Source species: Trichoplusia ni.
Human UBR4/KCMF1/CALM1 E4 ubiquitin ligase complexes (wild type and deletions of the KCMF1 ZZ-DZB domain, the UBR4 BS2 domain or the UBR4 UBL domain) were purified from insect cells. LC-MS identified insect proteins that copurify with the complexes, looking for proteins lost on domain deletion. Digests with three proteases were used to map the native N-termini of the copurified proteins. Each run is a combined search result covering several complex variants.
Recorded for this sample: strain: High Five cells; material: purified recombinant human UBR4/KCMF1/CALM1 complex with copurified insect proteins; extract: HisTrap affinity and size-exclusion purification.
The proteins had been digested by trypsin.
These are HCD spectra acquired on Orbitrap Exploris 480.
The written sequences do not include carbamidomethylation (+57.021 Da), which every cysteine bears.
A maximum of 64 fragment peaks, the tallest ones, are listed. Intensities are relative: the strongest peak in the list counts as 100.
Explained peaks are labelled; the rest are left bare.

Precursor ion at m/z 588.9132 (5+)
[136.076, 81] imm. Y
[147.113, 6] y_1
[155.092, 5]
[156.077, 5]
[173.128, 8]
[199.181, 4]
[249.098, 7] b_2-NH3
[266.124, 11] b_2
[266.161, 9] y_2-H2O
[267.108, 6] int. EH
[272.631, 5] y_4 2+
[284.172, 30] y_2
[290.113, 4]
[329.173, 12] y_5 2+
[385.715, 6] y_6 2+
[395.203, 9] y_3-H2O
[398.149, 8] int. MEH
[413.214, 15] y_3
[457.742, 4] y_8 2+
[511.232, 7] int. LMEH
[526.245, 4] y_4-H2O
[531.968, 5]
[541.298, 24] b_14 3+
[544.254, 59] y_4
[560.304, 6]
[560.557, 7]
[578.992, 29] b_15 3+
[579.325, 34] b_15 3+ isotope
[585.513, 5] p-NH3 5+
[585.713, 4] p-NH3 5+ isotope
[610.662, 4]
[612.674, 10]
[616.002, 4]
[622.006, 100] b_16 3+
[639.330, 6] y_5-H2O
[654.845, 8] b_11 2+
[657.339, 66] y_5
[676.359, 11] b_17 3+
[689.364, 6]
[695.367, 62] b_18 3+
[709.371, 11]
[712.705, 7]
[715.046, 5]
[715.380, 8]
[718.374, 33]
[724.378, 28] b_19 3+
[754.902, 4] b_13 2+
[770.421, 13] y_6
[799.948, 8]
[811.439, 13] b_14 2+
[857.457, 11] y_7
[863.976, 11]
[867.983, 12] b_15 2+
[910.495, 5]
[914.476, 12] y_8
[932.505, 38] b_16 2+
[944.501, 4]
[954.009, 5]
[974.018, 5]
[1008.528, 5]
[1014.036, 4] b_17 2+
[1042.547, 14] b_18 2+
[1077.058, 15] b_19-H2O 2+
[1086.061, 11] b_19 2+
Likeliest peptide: HQTNVTSRLRDSLILEYGSLLMEHK
Confidence in the match: high, 99%
Modifications: none
Error: +0.3 ppm
Bond coverage: 14 of 24
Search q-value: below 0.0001
Protein's organism: Trichoplusia ni
Precursor neutral mass: 2939.530 Da
Residues whose order the peaks leave open: H1-Q2, T3-D11, S12-L13